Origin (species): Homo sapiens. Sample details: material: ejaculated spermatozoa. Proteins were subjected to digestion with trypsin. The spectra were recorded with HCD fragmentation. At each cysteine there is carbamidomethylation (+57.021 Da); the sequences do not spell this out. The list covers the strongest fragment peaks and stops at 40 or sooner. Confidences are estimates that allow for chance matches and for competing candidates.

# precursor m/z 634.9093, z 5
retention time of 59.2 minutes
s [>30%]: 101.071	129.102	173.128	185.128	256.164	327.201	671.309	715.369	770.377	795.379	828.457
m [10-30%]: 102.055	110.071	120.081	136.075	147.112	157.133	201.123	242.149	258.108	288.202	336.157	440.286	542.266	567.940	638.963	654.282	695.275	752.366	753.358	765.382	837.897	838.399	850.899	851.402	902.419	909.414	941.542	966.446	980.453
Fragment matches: y1 = 147.112; y8 = 909.414; y9 = 980.453; y15^2 = 837.897; y16^2 = 902.419; y17^2 = 966.446; b4 = 542.266; b5 = 671.309; b5^2 = 336.157; b6 = 770.377; y1-18 = 129.102; b5-17 = 654.282; b6-18 = 752.366; a1 = 101.071; imm(E) = 102.055; imm(H) = 110.071; y15^2 iso1 = 838.399
Leading candidate: QRQEEVQEVLQEAEKTHQATLGNMMDK - fairly high
Calculated mass: 3169.5132 Da; Precursor mass error: -1.0 ppm; Bond coverage: 9 of 26; From protein: Uncharacterized protein C6orf163 (C6orf163, Q5TEZ5); Species: Homo sapiens; Observed mass: 3169.510 Da; Order taken from the database: Q1-E4, Q7-L10, A13-Q18, T20-D26